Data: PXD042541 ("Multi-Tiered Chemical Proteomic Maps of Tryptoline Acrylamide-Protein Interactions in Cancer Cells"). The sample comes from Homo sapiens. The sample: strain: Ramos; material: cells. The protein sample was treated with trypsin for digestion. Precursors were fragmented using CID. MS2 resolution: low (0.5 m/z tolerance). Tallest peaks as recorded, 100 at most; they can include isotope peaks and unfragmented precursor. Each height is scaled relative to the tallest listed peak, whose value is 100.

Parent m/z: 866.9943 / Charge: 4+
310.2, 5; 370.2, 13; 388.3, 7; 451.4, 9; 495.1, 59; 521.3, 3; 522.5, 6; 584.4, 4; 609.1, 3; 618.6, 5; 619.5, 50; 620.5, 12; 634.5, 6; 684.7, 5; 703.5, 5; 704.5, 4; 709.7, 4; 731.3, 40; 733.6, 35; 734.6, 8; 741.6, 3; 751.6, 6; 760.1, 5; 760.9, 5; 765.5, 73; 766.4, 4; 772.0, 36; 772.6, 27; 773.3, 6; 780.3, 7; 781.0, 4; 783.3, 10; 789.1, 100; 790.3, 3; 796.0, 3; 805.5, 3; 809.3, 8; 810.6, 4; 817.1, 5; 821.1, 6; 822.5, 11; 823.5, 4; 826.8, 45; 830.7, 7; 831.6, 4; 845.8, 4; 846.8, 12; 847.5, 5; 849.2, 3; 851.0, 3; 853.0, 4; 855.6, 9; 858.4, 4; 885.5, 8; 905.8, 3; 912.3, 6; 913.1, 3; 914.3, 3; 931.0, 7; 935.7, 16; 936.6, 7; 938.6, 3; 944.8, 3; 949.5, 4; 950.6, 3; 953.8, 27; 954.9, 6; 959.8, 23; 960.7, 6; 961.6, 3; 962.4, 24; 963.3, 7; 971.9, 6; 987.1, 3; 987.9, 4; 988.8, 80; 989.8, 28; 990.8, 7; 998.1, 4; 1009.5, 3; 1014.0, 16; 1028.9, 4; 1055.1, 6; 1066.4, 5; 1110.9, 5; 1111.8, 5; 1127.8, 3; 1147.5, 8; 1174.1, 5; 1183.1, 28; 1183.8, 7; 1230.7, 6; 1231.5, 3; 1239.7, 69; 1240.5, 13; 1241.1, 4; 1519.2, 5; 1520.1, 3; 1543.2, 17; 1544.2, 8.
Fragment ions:
| m/z | ion |
|---|---|
| 451.4 | y1+ |
| 495.1 | y7++ |
| 522.5 | y2+ |
| 619.5 | y3+ |
| 620.5 | y3+ isotope |
| 634.5 | b3+ |
| 733.6 | y4+ or b4+ |
| 772.0 | b8++ |
| 846.8 | b5+ |
| 849.2 | y14++ |
| 885.5 | b10++ |
| 959.8 | b6+ |
| 960.7 | b6+ isotope |
| 962.4 | y16++ |
| 988.8 | y7+ |
| 989.8 | y7+ isotope |
| 1110.9 | b7+ |
| 1183.1 | b16++ |
| 1239.7 | b17++ |
| 1543.2 | b8+ |
| 1544.2 | b8+ isotope |
ID: (tmtpro)-DTIVLLC(triox)K(tmtpro)PEPELNAAIPSANPAK(tmtpro)
P(correct): 0.90
Modifications: a TMTpro tag on the N-terminus, trioxidation on C7, a TMTpro tag on K8 and a TMTpro tag on K24
Error: +1.8 ppm
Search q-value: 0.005
Taxon: Homo sapiens
Precursor neutral mass: 3463.948 Da
Stretches of unproven order: D1-I3, V4-L5, P9-E10, P11-A16, P18-N21